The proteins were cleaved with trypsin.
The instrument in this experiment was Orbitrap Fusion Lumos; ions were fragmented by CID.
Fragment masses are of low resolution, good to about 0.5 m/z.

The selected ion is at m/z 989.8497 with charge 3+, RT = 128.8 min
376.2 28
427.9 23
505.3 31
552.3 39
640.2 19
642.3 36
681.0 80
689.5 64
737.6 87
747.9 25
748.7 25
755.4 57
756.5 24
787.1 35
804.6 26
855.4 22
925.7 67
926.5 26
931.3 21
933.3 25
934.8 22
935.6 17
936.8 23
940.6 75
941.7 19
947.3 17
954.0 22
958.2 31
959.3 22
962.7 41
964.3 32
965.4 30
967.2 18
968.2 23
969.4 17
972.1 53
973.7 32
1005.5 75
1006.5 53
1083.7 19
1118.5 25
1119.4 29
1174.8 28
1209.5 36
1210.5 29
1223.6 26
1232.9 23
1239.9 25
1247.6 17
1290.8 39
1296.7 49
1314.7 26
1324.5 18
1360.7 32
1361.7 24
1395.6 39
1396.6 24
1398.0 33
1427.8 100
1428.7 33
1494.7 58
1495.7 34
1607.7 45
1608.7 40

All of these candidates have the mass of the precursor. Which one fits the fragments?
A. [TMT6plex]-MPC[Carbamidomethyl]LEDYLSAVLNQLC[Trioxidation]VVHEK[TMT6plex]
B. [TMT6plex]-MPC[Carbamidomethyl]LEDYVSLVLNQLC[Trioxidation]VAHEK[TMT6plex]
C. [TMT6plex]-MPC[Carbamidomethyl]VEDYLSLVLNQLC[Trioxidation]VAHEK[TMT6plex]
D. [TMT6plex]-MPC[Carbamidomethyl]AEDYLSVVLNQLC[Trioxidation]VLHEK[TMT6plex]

D
Matched b and y ion counts: 7 for A, 6 for B, 5 for C and 19 for D.

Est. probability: 90%
Peak identities:
737.6  y10++
681.0  y9++
1005.5  y6
925.7  b14++
689.5  b10-H2O++ or b4
1494.7  b11
755.4  y4
1006.5  y6 M+1
1296.7  b20++ or b9
1607.7  b12
1608.7  b12 M+1
1395.6  b10
642.3  y3
1209.5  b8
787.1  y11++
1495.7  b11 M+1
1360.7  y9
505.3  y2
1210.5  b8 M+1
376.2  y1
1223.6  b19-NH3++ or b19-H2O++
804.6  b12++
933.3  b6
1118.5  y7
747.9  b11++
1396.6  b10 M+1
1361.7  y9 M+1
756.5  y4 M+1
427.9  y5++
936.8  y14++